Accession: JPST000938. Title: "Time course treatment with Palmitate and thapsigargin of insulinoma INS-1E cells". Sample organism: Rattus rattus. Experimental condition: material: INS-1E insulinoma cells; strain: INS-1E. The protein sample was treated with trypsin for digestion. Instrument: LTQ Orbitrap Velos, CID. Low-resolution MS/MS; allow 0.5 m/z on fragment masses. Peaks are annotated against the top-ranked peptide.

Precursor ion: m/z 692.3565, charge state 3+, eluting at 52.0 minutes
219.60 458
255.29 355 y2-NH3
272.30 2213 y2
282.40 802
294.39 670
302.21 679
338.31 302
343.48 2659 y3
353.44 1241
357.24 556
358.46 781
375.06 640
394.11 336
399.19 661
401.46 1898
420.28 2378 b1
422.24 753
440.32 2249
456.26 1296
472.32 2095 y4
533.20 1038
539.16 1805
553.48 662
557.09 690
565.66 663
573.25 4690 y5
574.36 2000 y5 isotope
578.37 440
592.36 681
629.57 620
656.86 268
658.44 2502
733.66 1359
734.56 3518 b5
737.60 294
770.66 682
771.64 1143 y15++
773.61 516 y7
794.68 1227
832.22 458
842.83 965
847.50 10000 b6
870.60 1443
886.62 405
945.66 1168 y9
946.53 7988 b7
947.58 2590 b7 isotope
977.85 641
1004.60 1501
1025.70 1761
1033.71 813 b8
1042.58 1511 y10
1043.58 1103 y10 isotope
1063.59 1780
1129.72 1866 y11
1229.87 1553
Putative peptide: [iTRAQ8plex]-DGGEALVSPDGTVTEAPR - 99%
Modifications: an iTRAQ 8-plex tag on the N-terminus | Elemental formula: C80[13C]7H143N24[15N]O33 | Calculated mass: 2074.0485 Da | Matched intensity: 57% | Bonds covered: 12 of 17 | Residues whose order the peaks leave open: E4-A5, D10-G11, T12-V13, P17-R18